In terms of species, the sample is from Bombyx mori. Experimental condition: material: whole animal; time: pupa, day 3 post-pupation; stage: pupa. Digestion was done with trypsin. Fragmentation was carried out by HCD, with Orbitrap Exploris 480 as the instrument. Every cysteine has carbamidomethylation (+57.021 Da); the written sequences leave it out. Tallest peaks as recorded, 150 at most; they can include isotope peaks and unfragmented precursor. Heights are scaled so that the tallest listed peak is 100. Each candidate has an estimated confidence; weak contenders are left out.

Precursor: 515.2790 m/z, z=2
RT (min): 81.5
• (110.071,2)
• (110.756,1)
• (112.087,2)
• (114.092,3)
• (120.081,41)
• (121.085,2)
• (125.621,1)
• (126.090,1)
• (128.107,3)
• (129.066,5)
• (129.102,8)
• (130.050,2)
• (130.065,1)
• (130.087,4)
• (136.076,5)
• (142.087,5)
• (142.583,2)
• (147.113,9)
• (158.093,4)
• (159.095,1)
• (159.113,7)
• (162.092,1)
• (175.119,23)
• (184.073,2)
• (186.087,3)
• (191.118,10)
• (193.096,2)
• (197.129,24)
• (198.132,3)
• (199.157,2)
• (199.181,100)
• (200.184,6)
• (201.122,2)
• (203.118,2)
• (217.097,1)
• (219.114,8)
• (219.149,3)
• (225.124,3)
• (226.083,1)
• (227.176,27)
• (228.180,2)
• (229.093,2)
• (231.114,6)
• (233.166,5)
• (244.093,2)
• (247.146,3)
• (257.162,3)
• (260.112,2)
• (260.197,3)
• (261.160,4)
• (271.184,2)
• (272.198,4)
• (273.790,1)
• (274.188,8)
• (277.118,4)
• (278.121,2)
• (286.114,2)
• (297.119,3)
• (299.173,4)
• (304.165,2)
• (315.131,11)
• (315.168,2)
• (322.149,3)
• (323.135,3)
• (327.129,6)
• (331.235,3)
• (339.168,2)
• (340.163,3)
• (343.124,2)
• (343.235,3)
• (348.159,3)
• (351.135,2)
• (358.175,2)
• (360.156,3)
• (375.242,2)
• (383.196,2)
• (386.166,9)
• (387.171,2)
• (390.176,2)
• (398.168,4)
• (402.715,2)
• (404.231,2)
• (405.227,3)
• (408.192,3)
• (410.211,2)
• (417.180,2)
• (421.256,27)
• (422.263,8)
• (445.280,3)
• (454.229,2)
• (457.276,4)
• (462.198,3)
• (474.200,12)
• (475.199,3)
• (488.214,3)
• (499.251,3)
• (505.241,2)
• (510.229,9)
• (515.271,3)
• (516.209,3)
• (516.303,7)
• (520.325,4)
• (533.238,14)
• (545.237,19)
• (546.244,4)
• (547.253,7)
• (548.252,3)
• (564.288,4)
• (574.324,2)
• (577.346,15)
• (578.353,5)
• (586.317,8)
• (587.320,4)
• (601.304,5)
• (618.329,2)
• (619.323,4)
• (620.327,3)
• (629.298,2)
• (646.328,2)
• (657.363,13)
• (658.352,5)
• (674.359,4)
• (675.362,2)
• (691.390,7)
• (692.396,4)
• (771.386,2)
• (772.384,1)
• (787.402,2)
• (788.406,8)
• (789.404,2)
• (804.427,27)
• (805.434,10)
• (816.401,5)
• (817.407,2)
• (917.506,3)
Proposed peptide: [Gln->pyro-Glu]-QINNGVFVR
Assignment confidence: 99%
Mods: cyclisation to pyroglutamate on the N-terminus; Molecular formula: C46H72N14O13; Calculated monoisotopic mass: 1028.5403 Da; Error: +3.0 ppm; Share of listed intensity explained: 28%; Cleavages seen: 7 of 8; Protein's organism: Bombyx mori; Observed mass: 1028.543 Da; Stretches of unproven order: Q1-I2
Peak assignments: [(112.09, "imm. R-NH3"), (120.08, "imm. F"), (121.09, "imm. F isotope"), (158.09, "y1-NH3"), (175.12, "y1"), (197.13, "a2"), (198.13, "a2 isotope"), (225.12, "b2"), (257.16, "y2-NH3"), (274.19, "y2"), (286.11, "int NNG"), (304.17, "int GVF"), (339.17, "b3"), (404.23, "y3-NH3"), (421.26, "y3"), (422.26, "y3 isotope"), (510.23, "b5"), (520.33, "y4"), (577.35, "y5"), (578.35, "y5 isotope"), (674.36, "y6-NH3"), (675.36, "y6-NH3 isotope"), (691.39, "y6"), (692.40, "y6 isotope"), (788.41, "y7-NH3"), (789.40, "y7-NH3 isotope")]